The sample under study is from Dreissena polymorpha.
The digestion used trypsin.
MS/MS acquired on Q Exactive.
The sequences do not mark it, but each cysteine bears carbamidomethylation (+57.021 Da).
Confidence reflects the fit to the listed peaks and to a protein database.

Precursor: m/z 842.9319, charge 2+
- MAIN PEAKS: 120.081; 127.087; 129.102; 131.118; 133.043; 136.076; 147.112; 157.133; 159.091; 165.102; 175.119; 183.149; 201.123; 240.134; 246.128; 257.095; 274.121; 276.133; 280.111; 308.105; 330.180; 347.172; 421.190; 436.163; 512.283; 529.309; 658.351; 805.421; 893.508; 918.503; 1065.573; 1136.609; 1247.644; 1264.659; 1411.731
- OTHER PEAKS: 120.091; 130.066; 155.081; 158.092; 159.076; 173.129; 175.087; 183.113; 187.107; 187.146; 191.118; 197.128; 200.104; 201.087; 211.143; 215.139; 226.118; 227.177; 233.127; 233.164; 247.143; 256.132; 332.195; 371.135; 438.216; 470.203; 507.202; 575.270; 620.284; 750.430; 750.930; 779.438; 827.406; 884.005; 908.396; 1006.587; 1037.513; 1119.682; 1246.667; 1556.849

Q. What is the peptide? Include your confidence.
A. LCFQAFLFEPSGLR
Posterior probability: 0.99

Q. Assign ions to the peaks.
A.
- imm F, 120.08
- imm C(cam), 133.04
- y1-NH3, 158.09
- y1, 175.12
- QA internal, 200.10
- a2, 246.13
- b2, 274.12
- FQ internal, 276.13
- CF-CO internal, 280.11
- CF internal, 308.11
- AFL internal, 332.20
- FQA internal, 347.17
- b3, 421.19
- CFQ internal, 436.16
- CFQA internal, 507.20
- y5-NH3, 512.28
- y5, 529.31
- b5, 620.28
- y6, 658.35
- y7, 805.42
- y8, 918.50
- y9, 1065.57
- y10, 1136.61
- y11-H2O, 1246.67
- y11-NH3, 1247.64
- y11, 1264.66
- y12, 1411.73

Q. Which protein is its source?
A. RHD domain-containing protein (DPMN_026816, A0A9D4LVX5), residues 205 to 218.